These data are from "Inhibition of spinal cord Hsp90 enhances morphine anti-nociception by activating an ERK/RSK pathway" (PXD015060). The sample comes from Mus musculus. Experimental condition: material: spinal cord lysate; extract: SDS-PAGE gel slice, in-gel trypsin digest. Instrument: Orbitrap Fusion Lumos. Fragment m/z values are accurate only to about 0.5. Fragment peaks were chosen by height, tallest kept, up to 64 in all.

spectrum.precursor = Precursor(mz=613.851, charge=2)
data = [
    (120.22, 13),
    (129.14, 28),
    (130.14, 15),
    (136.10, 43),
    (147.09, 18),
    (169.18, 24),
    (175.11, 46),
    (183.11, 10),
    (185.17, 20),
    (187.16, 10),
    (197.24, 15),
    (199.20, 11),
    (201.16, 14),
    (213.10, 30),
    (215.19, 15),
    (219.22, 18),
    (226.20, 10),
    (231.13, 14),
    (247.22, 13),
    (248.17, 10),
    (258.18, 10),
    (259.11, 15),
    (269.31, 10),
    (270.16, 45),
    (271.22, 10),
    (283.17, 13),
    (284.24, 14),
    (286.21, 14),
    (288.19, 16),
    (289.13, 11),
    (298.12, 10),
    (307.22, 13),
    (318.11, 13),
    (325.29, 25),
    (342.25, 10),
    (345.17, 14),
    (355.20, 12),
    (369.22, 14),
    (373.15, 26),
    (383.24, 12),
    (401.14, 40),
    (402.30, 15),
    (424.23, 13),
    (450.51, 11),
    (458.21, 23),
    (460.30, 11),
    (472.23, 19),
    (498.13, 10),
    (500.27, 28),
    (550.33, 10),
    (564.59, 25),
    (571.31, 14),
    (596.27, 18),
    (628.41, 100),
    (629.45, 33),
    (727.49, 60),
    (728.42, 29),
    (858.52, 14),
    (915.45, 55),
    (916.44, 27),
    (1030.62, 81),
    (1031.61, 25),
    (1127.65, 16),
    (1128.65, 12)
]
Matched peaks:
175.11	y(1)+
345.17	y(3)+
458.21	y(4)+
571.31	y(5)+
628.41	y(6)+
727.49	y(7)+
858.52	y(8)+
915.45	y(9)+
1030.62	y(10)+
1127.65	y(11)+
564.59	y(11)++
197.24	b(2)+
369.22	b(4)+
500.27	b(5)+
215.19	y(2)-NH3+
169.18	a(2)+
284.24	a(3)+
472.23	a(5)+
629.45	y(6)+ M+1
728.42	y(7)+ M+1
916.44	y(9)+ M+1
1031.61	y(10)+ M+1
1128.65	y(11)+ M+1
Sequence: VPDGMVGLIIGR
Confidence: 90%
Mods: none | Chemical formula: C54H95N15O15S | Observed mass: 1225.687 Da | Order not shown by the fragments: I10-G11